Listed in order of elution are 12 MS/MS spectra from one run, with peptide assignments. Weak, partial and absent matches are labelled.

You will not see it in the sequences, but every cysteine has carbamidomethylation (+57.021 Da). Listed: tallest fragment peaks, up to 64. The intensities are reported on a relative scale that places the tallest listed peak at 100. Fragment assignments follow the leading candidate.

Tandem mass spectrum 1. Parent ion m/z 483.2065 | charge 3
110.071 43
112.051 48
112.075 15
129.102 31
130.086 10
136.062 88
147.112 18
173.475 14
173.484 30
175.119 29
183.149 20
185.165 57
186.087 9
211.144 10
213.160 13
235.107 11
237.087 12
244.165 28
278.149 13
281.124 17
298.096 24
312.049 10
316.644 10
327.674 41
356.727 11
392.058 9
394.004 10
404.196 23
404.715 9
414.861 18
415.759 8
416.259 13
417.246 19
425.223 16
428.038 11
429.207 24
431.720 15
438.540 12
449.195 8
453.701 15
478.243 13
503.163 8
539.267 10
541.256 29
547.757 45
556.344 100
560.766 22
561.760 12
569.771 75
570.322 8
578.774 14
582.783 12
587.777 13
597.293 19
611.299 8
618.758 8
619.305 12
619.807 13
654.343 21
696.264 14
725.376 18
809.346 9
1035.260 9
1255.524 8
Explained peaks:
y1 147.112
y2 244.165
y3 404.196
y4 541.256
y5 654.343
y5^2 327.674
y6 725.376
y7^2 431.720
y9^2 539.267
y1-H2O 129.102
y1-NH3 130.086
imm H 110.071
Peptide: MAS[Phospho]SQHAIHCPK as its M+1 isotope
Est. probability: 90%
Other contenders: MASS[Phospho]QHAIHCPK as its M+1 isotope (prob. 5%)
Modifications: phosphorylation on S3 | Backbone bonds with an ion: 8 of 11 | Precursor neutral mass: 1446.598 Da (M+1 peak) | Residues whose order the peaks leave open: M1-S3, S4-Q5

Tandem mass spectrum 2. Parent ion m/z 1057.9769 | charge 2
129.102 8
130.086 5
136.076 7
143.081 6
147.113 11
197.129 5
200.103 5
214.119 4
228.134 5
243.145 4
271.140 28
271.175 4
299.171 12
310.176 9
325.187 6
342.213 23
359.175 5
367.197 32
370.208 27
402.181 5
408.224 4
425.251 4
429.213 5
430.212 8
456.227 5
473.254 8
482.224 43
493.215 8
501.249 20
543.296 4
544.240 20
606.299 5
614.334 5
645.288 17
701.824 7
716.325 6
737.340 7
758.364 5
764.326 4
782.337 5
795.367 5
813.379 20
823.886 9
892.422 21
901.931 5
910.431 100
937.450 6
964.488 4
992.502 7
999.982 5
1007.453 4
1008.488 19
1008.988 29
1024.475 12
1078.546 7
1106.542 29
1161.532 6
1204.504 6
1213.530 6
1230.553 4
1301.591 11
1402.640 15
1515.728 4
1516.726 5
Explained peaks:
y1 147.113
y2 310.176
y3 367.197
y4 482.224
y5 645.288
y6 716.325
y7 813.379
y8 910.431
y9 1024.475
y10 1161.532
b2 143.081
b3 214.119
b4 271.140
b5 370.208
b6 501.249
b7 614.334
y1-H2O 129.102
y1-NH3 130.086
y9-NH3 1007.453
y11-H3PO4 1230.553
y13-H3PO4 1402.640
y13-H3PO4^2 701.824
y14-H3PO4 1515.728
y14-H3PO4^2 758.364
y15-H3PO4^2 823.886
y17-H3PO4^2 901.931
y18-H3PO4^2 937.450
b11-H3PO4 992.502
b12-H3PO4 1106.542
a4 243.145
a5 342.213
a6 473.254
prec-H3PO4^2 1008.488
AAG internal 200.103
AGV internal 228.134
AAGV internal 299.171
AGVM internal 359.175
PPAY internal 429.213
PPAYN[Deamidated] internal 544.240
imm Y 136.076
prec-H3PO4^2 isotope 1008.988
y14-H3PO4 isotope 1516.726
Peptide: AAAGVMITAS[Phospho]HNPPAYN[Deamidated]GYK as its M+1 isotope
Est. probability: 90%
Other contenders: none
Modifications: phosphorylation on S10 and deamidation on N17 | Backbone bonds with an ion: 16 of 19 | Precursor neutral mass: 2113.939 Da (M+1 peak) | Residues whose order the peaks leave open: T8-S10

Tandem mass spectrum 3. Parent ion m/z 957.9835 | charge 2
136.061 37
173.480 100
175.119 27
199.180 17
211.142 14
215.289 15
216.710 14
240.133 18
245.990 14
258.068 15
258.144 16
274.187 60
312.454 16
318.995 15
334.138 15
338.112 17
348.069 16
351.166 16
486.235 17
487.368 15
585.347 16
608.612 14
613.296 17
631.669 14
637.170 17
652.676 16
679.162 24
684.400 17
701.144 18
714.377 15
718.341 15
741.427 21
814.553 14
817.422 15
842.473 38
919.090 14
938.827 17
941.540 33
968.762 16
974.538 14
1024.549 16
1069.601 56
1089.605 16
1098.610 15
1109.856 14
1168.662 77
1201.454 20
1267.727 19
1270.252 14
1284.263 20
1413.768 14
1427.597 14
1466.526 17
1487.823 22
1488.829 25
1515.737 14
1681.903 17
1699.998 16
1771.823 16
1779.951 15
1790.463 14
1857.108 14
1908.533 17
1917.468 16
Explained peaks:
y1 175.119
y2 274.187
y6 684.400
y7 741.427
y8 842.473
y9 941.540
y10 1069.601
y11 1168.662
y12 1267.727
y14 1487.823
y13-NH3 1413.768
b14-H3PO4^2 714.377
VTG-H2O internal 240.133
VTG internal 258.144
y14 isotope 1488.829
Peptide: MS[Phospho]KGYVVQVTGPVVDVR as its M+1 isotope
Est. probability: 98%
Other contenders: none
Modifications: phosphorylation on S2 | Backbone bonds with an ion: 10 of 16 | Precursor neutral mass: 1913.952 Da (M+1 peak) | Residues whose order the peaks leave open: M1-K3, G4-Y5, P12-D15

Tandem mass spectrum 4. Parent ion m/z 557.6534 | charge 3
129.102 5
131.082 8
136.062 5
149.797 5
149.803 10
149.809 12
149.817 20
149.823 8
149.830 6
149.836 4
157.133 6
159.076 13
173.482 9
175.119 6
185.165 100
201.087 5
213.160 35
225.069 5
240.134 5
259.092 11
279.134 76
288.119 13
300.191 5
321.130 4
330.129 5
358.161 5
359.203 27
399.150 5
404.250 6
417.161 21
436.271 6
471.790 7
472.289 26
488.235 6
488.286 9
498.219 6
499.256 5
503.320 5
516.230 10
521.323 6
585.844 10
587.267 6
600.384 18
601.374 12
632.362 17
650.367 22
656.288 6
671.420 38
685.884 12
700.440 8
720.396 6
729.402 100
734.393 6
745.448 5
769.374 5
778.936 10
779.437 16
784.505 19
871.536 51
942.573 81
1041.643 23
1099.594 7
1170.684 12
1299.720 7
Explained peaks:
y1 175.119
y3 359.203
y4 472.289
y5 600.384
y6 671.420
y7 784.505
y8 871.536
y8^2 436.271
y9 942.573
y9^2 471.790
y10 1041.643
y10^2 521.323
y11 1170.684
y11^2 585.844
y12 1299.720
y12^2 650.367
y13^2 685.884
y14^2 729.402
y15^2 778.936
b2 213.160
b3 300.191
y14-H2O^2 720.396
a2 185.165
SA-CO internal 131.082
SA internal 159.076
AE internal 201.087
EE internal 259.092
SAE internal 288.119
AEE internal 330.129
EEV internal 358.161
SAEE internal 417.161
y15^2 isotope 779.437
Peptide: IVSAEEVASIAKLPSR as its M+1 isotope
Est. probability: 99%
Other contenders: none
Modifications: none | Backbone bonds with an ion: 14 of 15 | Precursor neutral mass: 1669.938 Da (M+1 peak) | Residues whose order the peaks leave open: P14-S15

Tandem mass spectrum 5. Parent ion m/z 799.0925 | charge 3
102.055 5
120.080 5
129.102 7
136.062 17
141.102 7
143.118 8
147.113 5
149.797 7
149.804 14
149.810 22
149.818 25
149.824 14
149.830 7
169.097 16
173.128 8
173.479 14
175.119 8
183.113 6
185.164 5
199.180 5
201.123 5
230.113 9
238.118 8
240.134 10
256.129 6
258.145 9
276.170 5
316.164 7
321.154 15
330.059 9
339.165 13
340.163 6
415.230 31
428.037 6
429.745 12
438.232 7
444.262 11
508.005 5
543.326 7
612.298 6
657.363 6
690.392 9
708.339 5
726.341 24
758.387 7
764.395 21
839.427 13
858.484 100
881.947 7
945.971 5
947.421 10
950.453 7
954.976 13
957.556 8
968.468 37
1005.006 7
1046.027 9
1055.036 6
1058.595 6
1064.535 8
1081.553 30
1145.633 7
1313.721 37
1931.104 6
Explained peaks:
y1 147.113
y4 415.230
y5 543.326
y6 690.392
y8 858.484
y8^2 429.745
y9 957.556
y10 1058.595
y11 1145.633
y13 1313.721
y13^2 657.363
b3 340.163
b7 726.341
b8 839.427
b9 968.468
b10 1081.553
y1-H2O 129.102
b9-H2O 950.453
b10-NH3 1064.535
PA-CO internal 141.102
PA internal 169.097
TV-CO internal 173.128
TV-H2O internal 183.113
TV internal 201.123
QT internal 230.113
PAS-H2O internal 238.118
PAS internal 256.129
FK internal 276.170
PAF internal 316.164
PAFK internal 444.262
PQTGEV internal 612.298
imm E 102.055
imm F 120.080
Peptide: NPQTGEVIEIPASTVPAFKPGNK as its M+1 isotope
Est. probability: 98%
Other contenders: none
Modifications: none | Backbone bonds with an ion: 13 of 22 | Precursor neutral mass: 2394.256 Da (M+1 peak) | Residues whose order the peaks leave open: N1-Q3, T4-V7, P11-A12, P16-A17, P20-N22

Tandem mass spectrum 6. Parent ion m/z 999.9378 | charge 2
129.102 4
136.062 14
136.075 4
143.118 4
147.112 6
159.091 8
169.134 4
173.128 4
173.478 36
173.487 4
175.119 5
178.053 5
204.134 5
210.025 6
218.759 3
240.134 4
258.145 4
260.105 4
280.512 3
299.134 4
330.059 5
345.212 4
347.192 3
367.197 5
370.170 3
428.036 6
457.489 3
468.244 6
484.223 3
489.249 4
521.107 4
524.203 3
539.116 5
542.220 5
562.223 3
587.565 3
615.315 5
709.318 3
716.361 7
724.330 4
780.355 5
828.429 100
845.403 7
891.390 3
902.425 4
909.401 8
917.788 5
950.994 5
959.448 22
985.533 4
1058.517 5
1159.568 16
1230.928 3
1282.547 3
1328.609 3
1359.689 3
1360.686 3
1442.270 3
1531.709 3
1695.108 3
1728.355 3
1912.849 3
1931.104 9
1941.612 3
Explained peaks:
y1 147.112
y2 204.134
y3 367.197
y4 468.244
y5 615.315
y6 716.361
y7 845.403
y8 902.425
y9 959.448
y10 1058.517
y11 1159.568
y13 1359.689
y1-H2O 129.102
b4-H3PO4 299.134
b5-H3PO4 370.170
b7-H3PO4 542.220
TVG-H2O internal 240.134
TVG internal 258.145
imm Y 136.075
y13 isotope 1360.686
Peptide: TAGS[Phospho]AGDTVTVGGETFTYGK
Est. probability: 75%
Other contenders: T[Phospho]AGSAGDTVTVGGETFTYGK (prob. 25%)
Precursor neutral mass: 1997.861 Da

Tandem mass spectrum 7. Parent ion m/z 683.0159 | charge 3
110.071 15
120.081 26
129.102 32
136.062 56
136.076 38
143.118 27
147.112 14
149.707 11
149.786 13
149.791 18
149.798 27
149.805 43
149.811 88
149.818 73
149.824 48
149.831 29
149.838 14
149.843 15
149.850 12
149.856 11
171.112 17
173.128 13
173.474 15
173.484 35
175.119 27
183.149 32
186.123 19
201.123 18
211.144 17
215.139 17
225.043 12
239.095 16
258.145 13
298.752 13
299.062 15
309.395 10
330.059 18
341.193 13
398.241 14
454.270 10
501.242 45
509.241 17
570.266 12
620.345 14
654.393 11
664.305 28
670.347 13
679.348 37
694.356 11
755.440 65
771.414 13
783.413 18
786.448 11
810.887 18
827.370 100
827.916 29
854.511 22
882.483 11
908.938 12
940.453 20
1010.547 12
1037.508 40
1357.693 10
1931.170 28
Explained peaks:
y1 175.119
y4 501.242
y5 664.305
y6 827.370
y7 940.453
y8 1037.508
b2 186.123
b6 694.356
PTFY internal 509.241
imm F 120.081
imm Y 136.076
Peptide: GKPTFYITTPIYYPNDR as its M+1 isotope
Est. probability: 99%
Other contenders: none
Modifications: none | Backbone bonds with an ion: 8 of 16 | Precursor neutral mass: 2046.026 Da (M+1 peak) | Residues whose order the peaks leave open: G1-K2, P3-Y6, I7-T9, P14-D16

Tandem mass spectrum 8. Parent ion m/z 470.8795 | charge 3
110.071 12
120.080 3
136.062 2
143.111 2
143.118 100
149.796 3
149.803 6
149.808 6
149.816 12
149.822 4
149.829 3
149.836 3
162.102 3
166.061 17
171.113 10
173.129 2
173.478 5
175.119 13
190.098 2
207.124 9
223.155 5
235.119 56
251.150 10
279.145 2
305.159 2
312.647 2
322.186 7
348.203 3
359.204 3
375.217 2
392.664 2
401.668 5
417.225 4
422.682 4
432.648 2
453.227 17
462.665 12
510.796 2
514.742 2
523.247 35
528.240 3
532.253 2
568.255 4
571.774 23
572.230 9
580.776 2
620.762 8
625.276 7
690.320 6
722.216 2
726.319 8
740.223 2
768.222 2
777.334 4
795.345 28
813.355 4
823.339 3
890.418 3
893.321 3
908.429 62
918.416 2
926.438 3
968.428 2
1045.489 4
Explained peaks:
y1 175.119
y2 322.186
y3 453.227
y4 568.255
y5 625.276
y6 726.319
y7 893.321
y9^2 572.230
y10^2 620.762
b2 171.113
y2-NH3 305.159
y7-H3PO4 795.345
y8-H3PO4 908.429
y9-H3PO4 1045.489
y9-H3PO4^2 523.247
y10-H3PO4^2 571.774
a2 143.118
PH-CO internal 207.124
HI-CO internal 223.155
PH internal 235.119
HI internal 251.150
IPH internal 348.203
imm H 110.071
imm F 120.080
Peptide: GIPHIS[Phospho]TGDMFR
Est. probability: 95%
Other contenders: none
Modifications: phosphorylation on S6 | Backbone bonds with an ion: 9 of 11 | Precursor neutral mass: 1409.617 Da | Termini: one end was not made by the enzyme | Residues whose order the peaks leave open: G1-I2, H4-I5

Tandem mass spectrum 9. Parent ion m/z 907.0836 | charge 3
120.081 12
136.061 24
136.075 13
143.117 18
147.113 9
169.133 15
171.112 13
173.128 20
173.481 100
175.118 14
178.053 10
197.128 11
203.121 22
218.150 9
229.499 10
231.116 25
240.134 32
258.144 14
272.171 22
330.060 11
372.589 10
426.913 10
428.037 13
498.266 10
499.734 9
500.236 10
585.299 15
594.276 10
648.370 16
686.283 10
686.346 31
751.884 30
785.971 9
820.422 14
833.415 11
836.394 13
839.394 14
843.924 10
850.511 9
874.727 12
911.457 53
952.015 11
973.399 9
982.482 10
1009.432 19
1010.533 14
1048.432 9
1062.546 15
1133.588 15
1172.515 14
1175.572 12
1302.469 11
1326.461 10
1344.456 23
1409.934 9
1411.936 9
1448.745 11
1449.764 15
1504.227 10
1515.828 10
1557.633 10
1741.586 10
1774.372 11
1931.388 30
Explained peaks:
y1 175.118
y2 272.171
y4 498.266
y5 585.299
y6 686.346
y9 1009.432
y15^2 839.394
b2 231.116
b10 1172.515
y9-H3PO4 911.457
y10-H3PO4 1010.533
y14-H3PO4 1448.745
a2 203.121
imm Y 136.075
Peptide: VMVEYYGAQMPVNQVGS[Phospho]VTSPEPR as its M+1 isotope
Est. probability: 90%
Other contenders: none
Modifications: phosphorylation on S17 | Backbone bonds with an ion: 9 of 23 | Precursor neutral mass: 2718.229 Da (M+1 peak) | Residues whose order the peaks leave open: V1-M2, V3-Q9, P11-V15, G16-V18, P21-E22

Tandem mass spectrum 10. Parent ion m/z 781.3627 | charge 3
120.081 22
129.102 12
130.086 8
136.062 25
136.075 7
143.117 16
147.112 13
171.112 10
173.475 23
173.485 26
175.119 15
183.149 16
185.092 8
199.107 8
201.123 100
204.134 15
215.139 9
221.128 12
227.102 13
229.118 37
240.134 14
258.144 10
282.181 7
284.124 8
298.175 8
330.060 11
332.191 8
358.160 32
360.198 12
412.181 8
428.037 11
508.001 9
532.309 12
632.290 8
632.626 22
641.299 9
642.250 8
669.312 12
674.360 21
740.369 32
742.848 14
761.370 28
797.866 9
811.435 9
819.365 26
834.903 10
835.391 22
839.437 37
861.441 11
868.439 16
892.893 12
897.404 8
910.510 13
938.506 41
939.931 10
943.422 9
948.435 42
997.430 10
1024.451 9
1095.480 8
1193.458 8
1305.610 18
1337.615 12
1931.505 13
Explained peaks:
y1 147.112
y10 1193.458
b6 641.299
b7 740.369
b8 839.437
b9 938.506
b16^2 897.404
y1-H2O 129.102
y1-NH3 130.086
y9-H3PO4 1024.451
y10-H3PO4 1095.480
y12-H3PO4 1305.610
a9 910.510
PIA internal 282.181
imm F 120.081
Peptide: RPGTDNVVVPIAMEFS[Phospho]QSADK as its M+1 isotope
Est. probability: 50%
Other contenders: RPGTDNVVVPIAMEFSQS[Phospho]ADK as its M+1 isotope (prob. 35%)
Precursor neutral mass: 2341.066 Da (M+1 peak)

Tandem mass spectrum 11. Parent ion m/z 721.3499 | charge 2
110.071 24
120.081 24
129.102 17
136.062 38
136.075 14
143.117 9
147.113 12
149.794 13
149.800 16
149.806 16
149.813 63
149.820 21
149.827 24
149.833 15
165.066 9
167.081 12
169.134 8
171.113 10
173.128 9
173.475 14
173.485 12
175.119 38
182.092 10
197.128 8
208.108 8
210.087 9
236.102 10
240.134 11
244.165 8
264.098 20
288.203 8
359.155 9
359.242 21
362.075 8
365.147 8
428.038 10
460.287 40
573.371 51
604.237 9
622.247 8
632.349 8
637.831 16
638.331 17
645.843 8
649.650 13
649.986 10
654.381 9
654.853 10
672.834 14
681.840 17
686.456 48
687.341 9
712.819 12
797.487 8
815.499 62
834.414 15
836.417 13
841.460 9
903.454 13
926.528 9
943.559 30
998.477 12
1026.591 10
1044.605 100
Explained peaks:
y1 175.119
y2 288.203
y3 359.242
y4 460.287
y5 573.371
y6 686.456
y7 815.499
y8 943.559
y7-H2O 797.487
y8-NH3 926.528
y9-H3PO4 1026.591
Peptide: MANT[Phospho]QELLTALR as its M+1 isotope
Est. probability: 98%
Other contenders: none
Modifications: phosphorylation on T4 | Backbone bonds with an ion: 8 of 11 | Precursor neutral mass: 1440.685 Da (M+1 peak) | Residues whose order the peaks leave open: M1-T4

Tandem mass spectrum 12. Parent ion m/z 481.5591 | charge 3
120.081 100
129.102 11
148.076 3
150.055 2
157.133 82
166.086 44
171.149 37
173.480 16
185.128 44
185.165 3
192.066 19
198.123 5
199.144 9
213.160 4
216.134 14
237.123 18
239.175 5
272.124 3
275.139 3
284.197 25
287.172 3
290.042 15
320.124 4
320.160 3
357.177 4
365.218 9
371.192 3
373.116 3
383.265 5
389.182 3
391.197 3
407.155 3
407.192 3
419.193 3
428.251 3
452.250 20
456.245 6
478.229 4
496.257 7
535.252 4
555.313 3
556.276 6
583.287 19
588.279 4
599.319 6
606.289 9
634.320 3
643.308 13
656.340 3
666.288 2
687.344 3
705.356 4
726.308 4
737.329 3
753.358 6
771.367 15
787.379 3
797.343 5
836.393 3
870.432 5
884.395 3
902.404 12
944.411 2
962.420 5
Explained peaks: no ion series assigned
Peptide: unknown
Precursor neutral mass: 1441.655 Da

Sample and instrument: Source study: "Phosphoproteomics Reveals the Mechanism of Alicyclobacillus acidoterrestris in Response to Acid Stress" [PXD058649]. organism=Alicyclobacillus acidoterrestris. The study asks how the juice-spoilage bacterium Alicyclobacillus acidoterrestris responds to acid stress at the level of protein phosphorylation. Log-phase cells were moved into medium at pH 2.0, 2.5, 3.0 or 4.0 (control) for 20 or 60 minutes and analysed by quantitative phosphoproteomics. Sample details: material: cells; medium: AAM medium. Digestion enzyme: trypsin. The instrument was Q Exactive HF, and the fragmentation method was HCD.